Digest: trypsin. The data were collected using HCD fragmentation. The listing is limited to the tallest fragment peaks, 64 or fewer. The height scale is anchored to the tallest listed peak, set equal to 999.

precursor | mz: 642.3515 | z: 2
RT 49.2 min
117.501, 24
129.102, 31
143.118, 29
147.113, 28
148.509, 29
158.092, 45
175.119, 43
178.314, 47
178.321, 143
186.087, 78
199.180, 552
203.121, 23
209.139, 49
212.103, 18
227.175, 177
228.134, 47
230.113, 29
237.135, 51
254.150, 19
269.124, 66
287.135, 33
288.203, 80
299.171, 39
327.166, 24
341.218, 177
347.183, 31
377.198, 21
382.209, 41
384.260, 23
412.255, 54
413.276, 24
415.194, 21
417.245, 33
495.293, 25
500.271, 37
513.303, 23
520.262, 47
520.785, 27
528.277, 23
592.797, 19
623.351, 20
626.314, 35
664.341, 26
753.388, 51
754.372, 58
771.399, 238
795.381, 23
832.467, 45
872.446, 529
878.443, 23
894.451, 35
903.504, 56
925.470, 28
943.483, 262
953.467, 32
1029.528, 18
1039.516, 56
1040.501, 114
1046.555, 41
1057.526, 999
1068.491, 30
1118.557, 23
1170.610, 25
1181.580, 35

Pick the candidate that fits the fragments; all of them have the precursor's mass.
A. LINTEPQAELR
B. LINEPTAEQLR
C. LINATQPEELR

C, namely LINATQPEELR.

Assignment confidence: 0.99
Ions assigned: 158.092 y1-NH3, 175.119 y1, 186.087 internal NA, 199.180 a2, 212.103 internal TQ-H2O, 227.175 b2, 228.134 internal IN, 230.113 internal TQ, 269.124 internal NAT-H2O, 287.135 internal NAT, 288.203 y2, 299.171 internal INA, 327.166 internal TQP, 341.218 b3, 377.198 y6-H2O++, 384.260 a4, 412.255 b4, 415.194 internal NATQ, 417.245 y3, 495.293 b5-H2O, 513.303 b5, 520.262 y9-H2O++, 528.277 y4-H2O, 623.351 b6-H2O, 626.314 y5-NH3, 753.388 y6-H2O, 754.372 y6-NH3, 771.399 y6, 872.446 y7, 925.470 y8-H2O, 943.483 y8, 1039.516 y9-H2O, 1040.501 y9-NH3, 1057.526 y9, 1170.610 y10